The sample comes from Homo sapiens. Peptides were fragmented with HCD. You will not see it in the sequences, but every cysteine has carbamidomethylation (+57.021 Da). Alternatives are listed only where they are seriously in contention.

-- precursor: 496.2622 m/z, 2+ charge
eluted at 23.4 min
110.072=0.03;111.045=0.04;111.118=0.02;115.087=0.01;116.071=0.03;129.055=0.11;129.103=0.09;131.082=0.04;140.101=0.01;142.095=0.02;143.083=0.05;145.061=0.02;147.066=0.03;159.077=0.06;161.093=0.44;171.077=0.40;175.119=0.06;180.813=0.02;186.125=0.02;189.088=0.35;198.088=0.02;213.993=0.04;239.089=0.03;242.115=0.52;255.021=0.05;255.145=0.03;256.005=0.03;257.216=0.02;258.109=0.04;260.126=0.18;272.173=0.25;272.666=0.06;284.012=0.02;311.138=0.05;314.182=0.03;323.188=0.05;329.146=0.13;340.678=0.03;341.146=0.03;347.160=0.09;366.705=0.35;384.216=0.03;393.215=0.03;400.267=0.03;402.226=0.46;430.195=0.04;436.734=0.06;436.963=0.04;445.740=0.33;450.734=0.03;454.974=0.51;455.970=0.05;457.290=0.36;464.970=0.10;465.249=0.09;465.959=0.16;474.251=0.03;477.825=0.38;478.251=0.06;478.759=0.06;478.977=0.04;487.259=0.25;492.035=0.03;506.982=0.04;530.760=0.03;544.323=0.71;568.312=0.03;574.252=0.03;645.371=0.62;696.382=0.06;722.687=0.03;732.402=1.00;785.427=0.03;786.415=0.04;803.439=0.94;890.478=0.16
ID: TSASTSGKPR (very strong, 99%)
Chemical formula: C39H70N14O16
Calculated monoisotopic mass: 990.5094 Da
Intensity explained: 76%
Protein: Parathyroid hormone/parathyroid hormone-related peptide receptor (PTH1R, Q03431)
Position in protein: 70-79
Marked peaks:
| m/z | ion |
|---|---|
| 732.402 | y7 |
| 803.439 | y8 |
| 544.323 | y5 |
| 645.371 | y6 |
| 242.115 | b3-H2O |
| 402.226 | y8++ |
| 161.093 | a2 |
| 171.077 | b2-H2O |
| 457.290 | y4 |
| 189.088 | b2 |
| 366.705 | y7++ |
| 445.740 | y9++ |
| 487.259 | parent-H2O++ |
| 272.173 | y2 |
| 260.126 | b3 |
| 890.478 | y9 |
| 329.146 | b4-H2O |
| 347.160 | b4 |
| 175.119 | y1 |
| 436.734 | y9-H2O++ |
| 272.666 | y5++ |
| 159.077 | int(SA) |
| 323.188 | y6++ |
| 786.415 | y8-NH3 |
| 430.195 | b5-H2O |
| 131.082 | int(SA-CO) |
| 400.267 | y3 |
| 314.182 | y6-H2O++ |
| 785.427 | y8-H2O |
| 393.215 | y8-H2O++ |
| 574.252 | b7-H2O |
| 255.145 | y2-NH3 |
| 186.125 | int(GK) |
| 145.061 | int(SG) |